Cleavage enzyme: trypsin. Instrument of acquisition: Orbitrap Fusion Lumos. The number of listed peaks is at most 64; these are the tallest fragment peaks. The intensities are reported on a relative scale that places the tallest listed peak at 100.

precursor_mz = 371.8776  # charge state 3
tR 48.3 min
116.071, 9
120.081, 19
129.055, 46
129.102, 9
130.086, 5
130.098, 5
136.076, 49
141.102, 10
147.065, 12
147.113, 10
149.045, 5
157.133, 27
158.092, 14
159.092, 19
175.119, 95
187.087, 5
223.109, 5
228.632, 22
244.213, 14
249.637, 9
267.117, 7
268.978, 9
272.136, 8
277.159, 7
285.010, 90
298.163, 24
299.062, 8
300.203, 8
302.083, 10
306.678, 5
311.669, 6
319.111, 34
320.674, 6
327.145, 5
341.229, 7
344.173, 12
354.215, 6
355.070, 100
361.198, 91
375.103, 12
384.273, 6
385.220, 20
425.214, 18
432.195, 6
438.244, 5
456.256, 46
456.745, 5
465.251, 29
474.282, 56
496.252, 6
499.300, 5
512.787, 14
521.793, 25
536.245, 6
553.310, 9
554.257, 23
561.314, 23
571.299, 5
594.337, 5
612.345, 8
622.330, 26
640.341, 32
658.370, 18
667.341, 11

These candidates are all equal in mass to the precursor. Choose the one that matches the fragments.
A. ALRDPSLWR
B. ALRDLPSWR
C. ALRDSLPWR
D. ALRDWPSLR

Answer: A
Compare the matched b and y ions: 14 for A, 8 for B, 8 for C and 7 for D.

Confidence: almost certain, 99%
Peak identities: a2 (157.133), y1-NH3 (158.092), Imm-W (159.092), y1 (175.119), b4++ (228.632), int(RD) (272.136), b5++ (277.159), b6-H2O++ (311.669), b6++ (320.674), b3 (341.229), y2-NH3 (344.173), y2 (361.198), int(LRD) (385.220), b4-H2O (438.244), b4 (456.256), y7++ (465.251), y3 (474.282), y8-H2O++ (512.787), y8++ (521.793), b5 (553.310), y4 (561.314), a6 (612.345), b6-H2O (622.330), b6 (640.341), y5 (658.370)